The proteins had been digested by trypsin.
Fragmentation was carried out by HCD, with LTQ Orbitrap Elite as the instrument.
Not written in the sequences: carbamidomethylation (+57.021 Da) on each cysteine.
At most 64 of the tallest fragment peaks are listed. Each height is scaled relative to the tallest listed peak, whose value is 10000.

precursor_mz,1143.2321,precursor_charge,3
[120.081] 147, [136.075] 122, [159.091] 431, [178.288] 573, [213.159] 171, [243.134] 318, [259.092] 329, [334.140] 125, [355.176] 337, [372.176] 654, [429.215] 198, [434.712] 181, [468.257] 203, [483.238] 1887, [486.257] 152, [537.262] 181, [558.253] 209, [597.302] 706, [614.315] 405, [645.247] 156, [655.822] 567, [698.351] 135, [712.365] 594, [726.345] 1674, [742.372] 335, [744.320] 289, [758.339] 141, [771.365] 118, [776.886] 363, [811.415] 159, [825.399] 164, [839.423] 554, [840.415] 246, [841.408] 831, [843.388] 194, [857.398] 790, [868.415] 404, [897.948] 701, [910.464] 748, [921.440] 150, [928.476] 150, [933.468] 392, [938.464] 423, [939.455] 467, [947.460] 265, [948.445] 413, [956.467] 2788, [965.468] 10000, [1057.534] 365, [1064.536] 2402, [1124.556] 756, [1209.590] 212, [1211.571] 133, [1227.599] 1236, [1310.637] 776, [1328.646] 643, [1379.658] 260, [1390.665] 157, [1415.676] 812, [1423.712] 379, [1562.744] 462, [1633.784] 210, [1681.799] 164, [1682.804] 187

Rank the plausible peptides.
VLSDAQQDVPAWLEEIAFSTYVPPSFSSSTR [very strong, 99%]

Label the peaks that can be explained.
537.262 is y5, 771.365 is y7, 868.415 is y8, 434.712 is y8^2, 965.468 is y9, 483.238 is y9^2, 1064.536 is y10, 1227.599 is y11, 1328.646 is y12, 1415.676 is y13, 1562.744 is y14, 1633.784 is y15, 938.464 is y17^2, 213.159 is b2, 486.257 is b5, 614.315 is b6, 742.372 is b7, 857.398 is b8, 956.467 is b9, 1124.556 is b11, 1310.637 is b12, 1423.712 is b13, 1681.799 is b15, 947.460 is y9-H2O, 948.445 is y9-NH3, 1209.590 is y11-H2O, 655.822 is y12-H2O^2, 928.476 is a9, 243.134 is internal-LE, 259.092 is internal-EE, 355.176 is internal-PAW, 372.176 is internal-LEE, 429.215 is internal-WLE, 468.257 is internal-PAWL, 558.253 is internal-WLEE, 597.302 is internal-PAWLE, 726.345 is internal-PAWLEE, 120.081 is immonium F, 136.075 is immonium Y, 159.091 is immonium W, 1682.804 is b15 iso1

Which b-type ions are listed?
b2, b5, b6, b7, b8, b9, b11, b12, b13 and b15.

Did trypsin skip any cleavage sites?
No site was missed.

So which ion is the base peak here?
The ion y9 gives the peak at m/z 965.468; it corresponds to the last 9 residues (PPSFSSSTR), charge 1+.

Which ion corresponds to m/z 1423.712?
m/z 1423.712 is due to b13, that is, the first 13 residues (VLSDAQQDVPAWL), charge 1+.